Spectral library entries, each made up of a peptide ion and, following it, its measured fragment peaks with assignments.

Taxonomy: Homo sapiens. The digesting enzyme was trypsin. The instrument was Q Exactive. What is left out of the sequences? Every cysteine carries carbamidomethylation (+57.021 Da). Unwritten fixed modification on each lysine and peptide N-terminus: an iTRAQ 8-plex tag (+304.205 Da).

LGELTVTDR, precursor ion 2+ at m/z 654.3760
[101.071, 12]
[102.055, 10] [imm E]
[110.072, 12]
[112.087, 10] [imm R-NH3]
[130.119, 10]
[136.076, 16]
[139.087, 13]
[141.093, 24]
[141.103, 9]
[143.101, 51]
[145.100, 53]
[145.110, 18]
[147.109, 24]
[149.117, 8]
[155.082, 10]
[158.093, 19] [y_1-NH3]
[159.104, 15]
[160.088, 35]
[161.111, 14]
[162.095, 36]
[163.098, 41]
[163.111, 27]
[175.119, 100] [y_1]
[199.108, 8]
[201.182, 79]
[203.184, 32]
[205.191, 11]
[219.191, 33]
[221.195, 13]
[259.093, 8]
[304.225, 19]
[305.208, 33]
[361.192, 7]
[374.169, 7] [y_3-NH3]
[390.298, 21] [a_1]
[404.278, 8]
[418.293, 91] [b_1]
[420.241, 8]
[451.315, 34]
[475.316, 8] [b_2]
[489.327, 16]
[532.338, 7]
[533.319, 8]
[591.314, 8] [y_5]
[596.874, 36]
[603.377, 11]
[604.359, 14] [b_3]
[704.410, 22]
[712.373, 8]
[717.433, 8] [b_4]
[774.466, 7]
[775.457, 28]
[820.523, 8]
[888.542, 31]
[890.459, 33] [y_8]
[891.581, 9]
[892.425, 10]
[974.565, 12]
[1002.555, 8]
[1003.540, 64]
[1005.503, 19]
[1089.557, 10]
[1163.638, 9]
[1165.644, 9]
Assignment confidence: near certain

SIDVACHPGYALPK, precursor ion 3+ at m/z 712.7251
[110.072, 100] [imm H]
[133.043, 9] [imm C(cam)]
[136.076, 15] [imm Y]
[139.087, 9]
[141.093, 15]
[141.102, 6]
[143.100, 24]
[145.100, 29]
[145.110, 10]
[147.109, 17]
[149.117, 6]
[155.081, 14]
[157.097, 5]
[158.081, 5]
[159.104, 8]
[160.088, 16]
[161.111, 9]
[162.095, 19]
[163.097, 29]
[163.111, 13]
[171.076, 7]
[175.119, 15]
[201.183, 61]
[203.184, 21]
[205.190, 14]
[219.193, 35]
[221.194, 11]
[223.201, 9]
[235.116, 5]
[290.150, 6]
[305.209, 16] [cleaved tag]
[318.145, 16] [int PGY]
[323.220, 8]
[336.221, 7]
[361.187, 8]
[362.226, 4]
[374.232, 6]
[389.182, 17] [int PGYA]
[392.241, 10] [b_1]
[404.278, 14]
[418.293, 7]
[451.315, 29] [y_1]
[474.270, 9]
[502.267, 5] [int PGYAL]
[505.314, 5]
[548.368, 61] [y_2]
[620.352, 36] [b_3]
[621.333, 7]
[621.817, 5]
[661.429, 5]
[688.847, 8]
[702.844, 7] [b_10²⁺]
[719.399, 16]
[738.364, 6] [b_11²⁺]
[790.457, 18] [b_5]
[791.427, 5]
[859.446, 11]
[917.450, 7]
[922.457, 7]
[950.451, 15]
[951.492, 6]
[1049.575, 5]
[1087.539, 5] [b_7]
[1089.587, 8]
Assignment confidence: near certain

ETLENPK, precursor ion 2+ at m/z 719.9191
[101.088, 4]
[139.087, 9]
[141.093, 14]
[141.102, 6]
[143.100, 27]
[145.100, 19]
[145.109, 19]
[147.109, 18]
[149.116, 5]
[159.104, 7]
[160.088, 6]
[161.111, 7]
[162.094, 6]
[163.111, 10]
[175.119, 7]
[188.110, 6]
[188.150, 5]
[201.106, 5]
[201.183, 100]
[203.184, 36]
[205.190, 20]
[219.193, 43]
[221.195, 14]
[223.200, 6]
[244.166, 5]
[284.179, 7]
[305.209, 16] [cleaved tag]
[330.184, 6]
[348.195, 6]
[362.233, 8]
[406.259, 9] [a_1]
[419.252, 7]
[420.236, 8]
[430.279, 8]
[434.253, 52] [b_1]
[451.315, 20] [y_1]
[478.287, 8]
[491.275, 4]
[506.285, 11]
[517.293, 11] [b_2-H2O]
[535.299, 19] [b_2]
[548.368, 52] [y_2]
[609.385, 9]
[620.390, 6] [a_3]
[630.370, 7] [b_3-H2O]
[635.322, 4]
[648.383, 15] [b_3]
[662.410, 6] [y_3]
[749.432, 5] [a_4]
[777.420, 28] [b_4]
[791.452, 5] [y_4]
[831.449, 9]
[873.456, 5] [b_5-H2O]
[874.448, 5] [b_5-NH3]
[890.475, 6]
[891.469, 25] [b_5]
[934.542, 5]
[1005.571, 7]
[1116.604, 5]
[1117.601, 6]
[1132.533, 5]
[1134.630, 20]
[1135.627, 21]
[1136.614, 7]
Assignment confidence: near certain

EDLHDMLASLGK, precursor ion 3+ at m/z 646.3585
[104.053, 4] [imm M]
[110.072, 33] [imm H]
[124.087, 5]
[130.065, 6]
[136.076, 2]
[139.087, 2]
[141.093, 4]
[141.102, 2]
[143.100, 6]
[145.100, 4]
[145.110, 4]
[147.109, 5]
[159.092, 11]
[159.104, 2]
[161.111, 2]
[163.111, 2]
[173.128, 2]
[201.183, 18]
[203.184, 8]
[205.190, 4]
[219.193, 12]
[221.194, 6]
[223.201, 3]
[247.074, 2] [int DM]
[251.150, 3] [int LH]
[253.093, 8] [int HD]
[290.153, 2]
[305.209, 6] [cleaved tag]
[366.176, 6] [int DLH]
[386.217, 4]
[400.215, 10] [b_4²⁺]
[421.735, 6]
[434.252, 5] [b_1]
[440.277, 2]
[448.723, 4] [b_5-H2O²⁺]
[451.316, 15] [y_1]
[457.227, 6]
[457.728, 100] [b_5²⁺]
[468.273, 5]
[479.767, 3]
[497.220, 2]
[508.275, 6]
[508.338, 14] [y_2]
[509.252, 5]
[523.248, 18] [b_6²⁺]
[548.279, 2]
[549.279, 29] [b_2]
[550.821, 2]
[562.351, 2]
[564.819, 4]
[565.791, 3]
[579.791, 4] [b_7²⁺]
[580.275, 2]
[580.372, 2]
[621.435, 3]
[634.369, 2] [a_3]
[649.811, 3]
[661.362, 2]
[662.364, 21] [b_3]
[708.453, 8] [y_4]
[779.491, 7] [y_5]
[807.452, 2]
[892.574, 2] [y_6]
[914.448, 4] [b_5]
Assignment confidence: near certain

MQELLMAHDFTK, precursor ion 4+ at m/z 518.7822
[101.071, 29] [imm Q]
[102.055, 24] [imm E]
[104.053, 53] [imm M]
[110.072, 100] [imm H]
[124.087, 34]
[130.065, 40]
[132.081, 12]
[136.076, 41]
[139.087, 15]
[141.093, 25]
[143.100, 37]
[145.100, 30]
[145.109, 26]
[147.109, 36]
[149.116, 12]
[153.108, 78]
[159.092, 52]
[169.133, 14]
[171.077, 12]
[181.109, 18]
[199.180, 11]
[201.183, 77]
[203.184, 38]
[205.190, 20]
[209.103, 32]
[219.193, 47]
[221.194, 20]
[223.201, 15]
[227.176, 15]
[228.159, 19]
[241.081, 15]
[253.093, 39]
[258.109, 13]
[305.210, 48] [cleaved tag]
[324.130, 20] [int AHD]
[341.244, 14]
[408.255, 17] [a_1]
[436.250, 86] [b_1]
[440.278, 12]
[451.315, 94] [y_1]
[452.311, 11]
[455.170, 11] [int MAHD]
[465.775, 15]
[468.272, 26]
[476.262, 33] [y_5²⁺]
[479.766, 14]
[508.277, 31]
[549.819, 23]
[550.393, 14]
[552.363, 26] [y_2]
[558.828, 17]
[564.308, 41] [b_2]
[565.445, 12]
[566.433, 11]
[618.357, 12]
[623.356, 13]
[632.359, 12]
[665.357, 14] [a_3]
[678.526, 14]
[679.517, 13]
[693.351, 63] [b_3]
[699.432, 33] [y_3]
[807.448, 13]
[814.456, 33] [y_4]
Assignment confidence: near certain